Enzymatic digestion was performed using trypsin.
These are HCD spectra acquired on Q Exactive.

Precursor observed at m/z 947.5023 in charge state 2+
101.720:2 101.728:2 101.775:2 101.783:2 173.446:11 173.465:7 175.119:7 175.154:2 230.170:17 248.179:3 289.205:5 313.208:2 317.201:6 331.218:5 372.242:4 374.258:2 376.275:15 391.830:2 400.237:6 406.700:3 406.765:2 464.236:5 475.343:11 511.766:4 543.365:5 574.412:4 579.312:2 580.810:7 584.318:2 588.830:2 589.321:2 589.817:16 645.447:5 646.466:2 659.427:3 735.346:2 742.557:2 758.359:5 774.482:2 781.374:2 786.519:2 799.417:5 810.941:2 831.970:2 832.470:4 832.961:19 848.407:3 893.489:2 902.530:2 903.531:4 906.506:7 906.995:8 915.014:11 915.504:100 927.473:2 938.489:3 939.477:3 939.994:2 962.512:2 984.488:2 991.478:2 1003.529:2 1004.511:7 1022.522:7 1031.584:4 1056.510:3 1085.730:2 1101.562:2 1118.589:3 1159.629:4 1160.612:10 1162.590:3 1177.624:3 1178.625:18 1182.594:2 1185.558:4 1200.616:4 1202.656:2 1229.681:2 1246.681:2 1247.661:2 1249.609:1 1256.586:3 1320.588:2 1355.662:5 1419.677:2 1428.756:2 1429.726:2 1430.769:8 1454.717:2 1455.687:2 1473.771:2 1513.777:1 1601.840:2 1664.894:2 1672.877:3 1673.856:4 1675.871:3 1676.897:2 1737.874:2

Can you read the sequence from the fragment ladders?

The precursor sits at m/z 947.5023 with charge 2+, so the neutral mass is 1892.990 Da.

y ladder, starting at 19.018 for water plus a proton, read from the C-terminus:
y1 376.275: +357.257 = K(+229.16)
y2 475.343: +99.068 = V
y3 574.412: +99.069 = V
y4 645.447: +71.035 = A
y5 774.482: +129.035 = E
y6 903.531: +129.049 = E
y7 1031.584: +128.053 = Q
y9 1246.681: +215.097 = a gap that may be N + T, or Q + S (this step gives no order)
y11 1430.769: +184.088 = a gap that may be P + S (this step gives no order)
Subtracting the last y ion from MH+: 463.23 = a gap that may be M(+15.99) + S, after taking off the terminal +229.16 (this step gives no order)

The b ions, taken from the N-terminus, build up from a proton (1.007):
b1 317.201: +316.194 = S with the terminal +229.16
b2 464.236: +147.035 = M(+15.99)
b(n) 735.346: +271.110 = a gap that may be D + R (this step gives no order)
b(n) 991.478: +256.132 = a mass that would fit Q + Q
b(n) 1320.588: +329.110 = residues left unassigned
How far from the last b ion to MH+ minus water? 555.40 = residues left unassigned

Across the two ladders, b 735.346 to the complement of y 1246.681: 87.02 = S
Across the two ladders, b 735.346 to the complement of y 1031.584: 128.07 = Q

Putting the steps together: [TMT6plex]-SM[Oxidation][184.088 Da]SQQEEAVVK[TMT6plex]. This is not a full sequence.

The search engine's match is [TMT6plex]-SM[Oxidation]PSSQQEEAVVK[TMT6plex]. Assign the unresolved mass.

PS accounts for the 184.088 gap (calc. 184.085).
Calculated mass 1892.992 Da; observed 1892.990 Da.

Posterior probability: 99%
Explained peaks: {"tag ion": 230.17, "a1": 289.21, "b1": 317.20, "y1": 376.28, "b2-64": 400.24, "b2": 464.24, "y2": 475.34, "y3": 574.41, "y4": 645.45, "b5": 735.35, "y5": 774.48, "b6-64": 799.42, "y6": 903.53, "precursor-64^2": 915.50, "b7-64": 927.47, "precursor-18^2": 938.49, "b7": 991.48, "y7": 1031.58, "b8-64": 1056.51, "b9-64": 1185.56, "y9": 1246.68, "b10-64": 1256.59, "b10": 1320.59, "b11-64": 1355.66, "y11": 1430.77}